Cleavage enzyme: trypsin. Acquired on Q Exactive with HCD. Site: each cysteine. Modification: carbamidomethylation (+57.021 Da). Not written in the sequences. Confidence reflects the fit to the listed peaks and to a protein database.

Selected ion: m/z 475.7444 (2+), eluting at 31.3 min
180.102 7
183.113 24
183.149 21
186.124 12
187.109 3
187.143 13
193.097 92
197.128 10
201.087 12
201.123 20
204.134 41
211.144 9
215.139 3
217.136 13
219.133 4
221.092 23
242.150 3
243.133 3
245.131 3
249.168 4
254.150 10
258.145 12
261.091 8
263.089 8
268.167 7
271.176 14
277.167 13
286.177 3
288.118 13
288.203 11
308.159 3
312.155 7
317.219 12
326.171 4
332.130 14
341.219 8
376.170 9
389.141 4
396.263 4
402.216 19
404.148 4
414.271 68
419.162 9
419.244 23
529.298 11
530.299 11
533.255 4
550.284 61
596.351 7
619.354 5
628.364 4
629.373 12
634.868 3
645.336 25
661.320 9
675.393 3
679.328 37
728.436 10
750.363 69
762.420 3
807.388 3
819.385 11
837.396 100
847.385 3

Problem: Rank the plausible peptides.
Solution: LSAEMMLR
Certainty: 0.99

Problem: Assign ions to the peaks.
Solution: 183.113 = b2-H2O; 201.087 = internal-AE; 201.123 = b2; 217.136 = internal-ML-CO; 245.131 = internal-ML; 254.150 = b3-H2O; 261.091 = internal-EM; 263.089 = internal-MM; 271.176 = y2-NH3; 288.118 = internal-SAE; 288.203 = y2; 332.130 = internal-AEM; 376.170 = internal-MML; 402.216 = y3-NH3; 419.162 = internal-SAEM; 419.244 = y3; 533.255 = y4-NH3; 550.284 = y4; 661.320 = y5-H2O; 679.328 = y5; 750.363 = y6; 819.385 = y7-H2O; 837.396 = y7

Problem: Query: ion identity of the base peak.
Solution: m/z 837.396 = y7; the last 7 residues (SAEMMLR), charge 1+.

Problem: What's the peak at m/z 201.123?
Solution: m/z 201.123 is due to b2, that is, the first 2 residues (LS), charge 1+.

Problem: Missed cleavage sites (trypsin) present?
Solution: No, none.

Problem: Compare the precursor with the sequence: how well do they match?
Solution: Referenced to the computed m/z of 475.7435, the error is +1.8 ppm.